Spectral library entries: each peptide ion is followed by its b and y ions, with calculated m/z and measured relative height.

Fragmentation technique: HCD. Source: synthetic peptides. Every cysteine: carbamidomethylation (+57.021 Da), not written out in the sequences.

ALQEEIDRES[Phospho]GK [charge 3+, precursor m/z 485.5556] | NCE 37
654.777 16% b11(2+),
313.187 10% b3,
204.134 27% y2,
185.128 41% b2,
147.113 100% y1

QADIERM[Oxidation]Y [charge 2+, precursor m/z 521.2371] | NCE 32
913.408 18% y7,
860.393 2% b7,
842.371 67% y6,
727.344 32% y5,
713.358 3% b6,
614.260 100% y4,
485.218 41% y3,
430.700 19% b7(2+),
421.689 8% y6(2+),
364.176 4% y5(2+),
357.182 3% b6(2+),
329.117 7% y2,
315.130 8% b3,
200.103 13% b2

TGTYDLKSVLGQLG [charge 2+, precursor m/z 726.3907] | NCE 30
1263.658 48% b12,
1192.657 12% y11,
1135.599 22% b11,
1078.578 42% b10,
1029.594 16% y10,
965.494 36% b9,
914.567 12% y9,
866.425 13% b8,
801.483 21% y8,
779.393 15% b7,
688.875 7% b13(2+),
651.298 21% b6,
632.333 18% b12(2+),
568.303 14% b11(2+),
539.793 8% b10(2+),
538.214 26% b5,
487.287 10% y5,
483.251 5% b9(2+),
423.187 4% b4,
374.203 11% y4,
317.182 10% y3,
260.124 43% b3,
189.123 100% y2,
159.076 33% b2

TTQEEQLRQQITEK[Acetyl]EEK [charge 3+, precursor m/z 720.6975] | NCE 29
1174.595 3% y9,
1046.536 3% y8,
1030.019 11% y16(2+),
986.490 1% b8,
979.495 100% y15(2+),
918.478 10% y7,
915.466 99% y14(2+),
850.944 53% y13(2+),
805.394 28% y6,
786.423 24% y12(2+),
722.394 20% y11(2+),
704.346 6% y5,
665.852 22% y10(2+),
621.807 4% b10(2+),
575.304 7% y4,
557.778 1% b9(2+),
460.204 3% b4,
405.198 4% y3,
331.161 1% b3,
276.155 6% y2,
203.103 18% b2,
147.113 5% y1